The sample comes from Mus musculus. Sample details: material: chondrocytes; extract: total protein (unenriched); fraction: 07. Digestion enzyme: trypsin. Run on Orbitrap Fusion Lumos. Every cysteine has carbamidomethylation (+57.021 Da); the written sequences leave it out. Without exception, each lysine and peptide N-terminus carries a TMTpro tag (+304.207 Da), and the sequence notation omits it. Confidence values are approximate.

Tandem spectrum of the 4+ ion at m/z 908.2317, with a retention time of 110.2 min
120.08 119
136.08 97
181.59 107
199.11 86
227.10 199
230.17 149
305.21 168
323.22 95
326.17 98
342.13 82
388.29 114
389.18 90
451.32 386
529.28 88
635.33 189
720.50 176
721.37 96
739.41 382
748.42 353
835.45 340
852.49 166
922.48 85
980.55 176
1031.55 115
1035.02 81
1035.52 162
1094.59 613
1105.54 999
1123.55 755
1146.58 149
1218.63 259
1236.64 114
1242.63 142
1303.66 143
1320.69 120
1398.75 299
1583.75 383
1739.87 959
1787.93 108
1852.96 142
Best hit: DQSLSSNSILLVSELPEDGFTEEDIRK
Probability correct: 90%
Runners-up: none
Monoisotopic mass: 3628.8969 Da
Precursor mass error: +0.2 ppm
Matched intensity: 63%
Neutral mass: 3628.898 Da
What each peak is: 451.32 y1, 720.50 y3, 1398.75 y9, 1739.87 y12, 1852.96 y13, 1035.02 y15++, 635.33 b3, 748.42 b4, 835.45 b5, 922.48 b6, 1123.55 b8, 1236.64 b9, 1105.54 b8-H2O, 1218.63 b9-H2O, 199.11 int. PE-CO, 227.10 int. PE, 342.13 int. PED, 120.08 imm(F), 305.21 tag ion, 1035.52 y15++ isotope